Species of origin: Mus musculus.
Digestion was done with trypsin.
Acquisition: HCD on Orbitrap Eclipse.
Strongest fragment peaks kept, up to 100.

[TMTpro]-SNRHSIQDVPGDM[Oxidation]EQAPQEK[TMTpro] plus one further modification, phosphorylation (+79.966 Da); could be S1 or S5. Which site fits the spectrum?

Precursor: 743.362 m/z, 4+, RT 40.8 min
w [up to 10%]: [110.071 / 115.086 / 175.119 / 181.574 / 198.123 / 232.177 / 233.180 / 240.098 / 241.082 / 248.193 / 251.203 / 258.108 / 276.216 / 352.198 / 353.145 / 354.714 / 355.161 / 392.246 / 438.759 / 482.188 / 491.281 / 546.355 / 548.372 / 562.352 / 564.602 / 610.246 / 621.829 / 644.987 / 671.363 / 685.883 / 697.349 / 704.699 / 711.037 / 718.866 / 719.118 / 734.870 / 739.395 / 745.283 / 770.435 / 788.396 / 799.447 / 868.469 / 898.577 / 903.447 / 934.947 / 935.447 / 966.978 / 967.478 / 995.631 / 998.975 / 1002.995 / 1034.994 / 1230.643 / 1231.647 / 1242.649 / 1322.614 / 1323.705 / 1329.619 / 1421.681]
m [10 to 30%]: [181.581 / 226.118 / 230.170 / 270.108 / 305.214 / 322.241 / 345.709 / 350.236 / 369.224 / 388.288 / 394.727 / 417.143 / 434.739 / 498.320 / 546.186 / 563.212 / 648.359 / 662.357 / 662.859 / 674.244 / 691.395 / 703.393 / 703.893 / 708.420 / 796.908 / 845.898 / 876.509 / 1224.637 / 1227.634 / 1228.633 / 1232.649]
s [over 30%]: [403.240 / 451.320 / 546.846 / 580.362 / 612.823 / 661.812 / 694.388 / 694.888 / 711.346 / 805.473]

What is seen for b1 at 392.246 and b4 at 799.447 fits S5 and does not fit S1. The site is S5, that is, [TMTpro]-SNRHS[Phospho]IQDVPGDM[Oxidation]EQAPQEK[TMTpro].

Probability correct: 0.99
Fragment assignments: H immonium 110.071, internal PQ-CO 198.123, internal PQ 226.118, internal EQ-H2O 240.098, internal EQ 258.108, internal PGD 270.108, cleaved tag 305.214, y3-H2O 2+ 345.709, y3 2+ 354.714, internal PQE 355.161, b1 392.246, y4-NH3 2+ 394.727, y4 2+ 403.240, internal PGDM[Oxidation] 417.143, b5-H3PO4 2+ 434.739, y5 2+ 438.759, y1 451.320, b6-H3PO4 2+ 491.281, internal PGDM[Oxidation]E 546.186, y2-H2O 562.352, y2 580.362, b8-H3PO4 2+ 612.823, b8 2+ 661.812, b9-H3PO4 2+ 662.357, b9-H3PO4 2+ 13C 662.859, internal PGDM[Oxidation]EQ 674.244, y3-NH3 691.395, y3 708.420, b9 2+ 711.346, prec-H3PO4 4+ 718.866, prec-H3PO4 4+ 13C 719.118, b11-H3PO4 2+ 739.395, b12-H3PO4 2+ 796.908, b4 799.447, y4 805.473, b12 2+ 845.898, b5-H3PO4 868.469, y5 876.509, b14-H3PO4 2+ 934.947, b14-H3PO4 2+ 13C 935.447, b15-H3PO4 2+ 998.975, y15 2+ 1002.995, b8-H3PO4 1224.637, b8 1322.614, b9-H3PO4 1323.705, b9 1421.681